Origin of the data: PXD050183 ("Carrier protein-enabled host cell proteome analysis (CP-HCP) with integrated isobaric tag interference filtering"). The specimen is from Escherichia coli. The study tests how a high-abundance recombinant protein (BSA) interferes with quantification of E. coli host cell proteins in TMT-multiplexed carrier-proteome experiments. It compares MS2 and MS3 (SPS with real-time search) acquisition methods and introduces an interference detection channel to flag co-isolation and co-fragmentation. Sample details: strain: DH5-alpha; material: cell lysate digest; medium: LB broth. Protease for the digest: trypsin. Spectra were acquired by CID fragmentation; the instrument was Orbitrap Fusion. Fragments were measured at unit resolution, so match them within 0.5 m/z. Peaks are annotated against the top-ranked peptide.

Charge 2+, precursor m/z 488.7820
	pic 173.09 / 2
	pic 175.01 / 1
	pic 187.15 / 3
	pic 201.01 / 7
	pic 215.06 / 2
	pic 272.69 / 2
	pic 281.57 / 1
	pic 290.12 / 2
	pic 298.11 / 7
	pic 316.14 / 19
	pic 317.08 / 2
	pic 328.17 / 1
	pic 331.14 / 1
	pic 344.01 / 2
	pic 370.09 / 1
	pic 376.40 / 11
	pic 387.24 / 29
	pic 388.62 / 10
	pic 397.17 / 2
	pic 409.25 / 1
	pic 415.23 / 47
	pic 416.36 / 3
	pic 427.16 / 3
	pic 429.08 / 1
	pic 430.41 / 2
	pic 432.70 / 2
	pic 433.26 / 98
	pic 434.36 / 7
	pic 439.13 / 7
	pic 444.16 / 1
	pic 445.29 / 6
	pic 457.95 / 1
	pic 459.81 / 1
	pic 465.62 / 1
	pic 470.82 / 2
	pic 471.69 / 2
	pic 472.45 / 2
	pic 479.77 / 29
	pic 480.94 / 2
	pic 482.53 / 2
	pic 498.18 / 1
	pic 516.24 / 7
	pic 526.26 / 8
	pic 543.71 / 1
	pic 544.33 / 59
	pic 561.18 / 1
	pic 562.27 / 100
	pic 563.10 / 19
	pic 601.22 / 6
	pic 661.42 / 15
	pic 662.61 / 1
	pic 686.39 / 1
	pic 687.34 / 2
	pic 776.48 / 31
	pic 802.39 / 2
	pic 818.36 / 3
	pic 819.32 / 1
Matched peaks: a_2+ (173.09), b_2+ (201.01), b_3-H2O+ (298.11), b_3+ (316.14), y_1+ (376.40), a_4+ (387.24), y_5++ (388.62), b_4+ (415.23), y_2+ (433.26), y_2+ iso1 (434.36), p-H2O++ (479.77), a_5+ (516.24), b_5-H2O+ (526.26), b_5+ (544.33), y_3+ (562.27), y_3+ iso1 (563.10), b_6+ (601.22), y_4+ (661.42), y_4+ iso1 (662.61), y_5+ (776.48)
Sequence: VTDVEGK[+229.1629]
Probability correct: 0.99
Alternatives: nothing close
Modified residues: a TMT 6/10/11-plex tag on K7
Chemical formula: C39[13C]4H74N9[15N]O15
Error: +5.6 ppm
Share of listed intensity explained: 87%
Backbone bonds with an ion: 5 of 6
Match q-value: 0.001
Protein: Elongation factor G (fusA, P0A6N0)
Position in protein: 498-504
Measured neutral mass: 975.549 Da
Order taken from the database: V1-T2